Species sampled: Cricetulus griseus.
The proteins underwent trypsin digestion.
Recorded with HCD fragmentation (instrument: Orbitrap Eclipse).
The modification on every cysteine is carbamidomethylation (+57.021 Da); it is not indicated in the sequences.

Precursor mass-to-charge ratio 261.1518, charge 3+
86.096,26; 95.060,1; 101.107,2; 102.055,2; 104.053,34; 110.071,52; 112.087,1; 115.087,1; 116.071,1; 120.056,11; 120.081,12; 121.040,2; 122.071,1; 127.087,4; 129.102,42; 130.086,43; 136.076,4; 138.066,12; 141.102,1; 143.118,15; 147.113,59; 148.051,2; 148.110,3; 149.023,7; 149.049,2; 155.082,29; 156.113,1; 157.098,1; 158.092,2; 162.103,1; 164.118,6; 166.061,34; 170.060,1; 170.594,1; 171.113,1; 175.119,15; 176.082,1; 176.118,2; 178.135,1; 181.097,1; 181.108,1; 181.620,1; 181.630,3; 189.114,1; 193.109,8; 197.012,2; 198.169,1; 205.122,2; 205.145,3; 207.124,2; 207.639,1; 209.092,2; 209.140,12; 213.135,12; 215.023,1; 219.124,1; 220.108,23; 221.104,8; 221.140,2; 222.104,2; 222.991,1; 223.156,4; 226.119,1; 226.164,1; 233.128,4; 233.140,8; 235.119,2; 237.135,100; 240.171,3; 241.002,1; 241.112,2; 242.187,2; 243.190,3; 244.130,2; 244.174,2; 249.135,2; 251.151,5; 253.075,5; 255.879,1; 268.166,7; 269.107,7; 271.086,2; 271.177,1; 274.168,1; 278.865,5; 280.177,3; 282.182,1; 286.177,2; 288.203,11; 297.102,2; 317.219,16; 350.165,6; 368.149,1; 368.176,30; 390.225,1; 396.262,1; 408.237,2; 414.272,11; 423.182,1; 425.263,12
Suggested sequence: VHMPGLK
Probability: 90%
Could also be: none in contention
PTMs: none; Formula: C35H60N10O8S; Monoisotopic mass: 780.4316 Da; Error: +2.5 ppm; Source protein: Protein AHNAK2 isoform X2 (Ahnak2, A0A9J7FZR3); Precursor neutral mass: 780.434 Da; Residues the ladder does not order: V1-H2, G5-L6
Peak assignments: 147.113 y_1, 317.219 y_3, 414.272 y_4, 207.639 y_4 2+, 237.135 b_2, 368.176 b_3, 129.102 y_1-H2O, 130.086 y_1-NH3, 242.187 y_2-H2O, 396.262 y_4-H2O, 219.124 b_2-H2O, 350.165 b_3-H2O, 209.140 a_2, 127.087 int. PG-CO, 143.118 int. GL-CO, 155.082 int. PG, 171.113 int. GL, 241.112 int. HM-CO, 268.166 int. PGL, 269.107 int. HM, 423.182 int. HMPG, 86.096 Imm-L/I, 101.107 Imm-K, 104.053 Imm-M, 110.071 Imm-H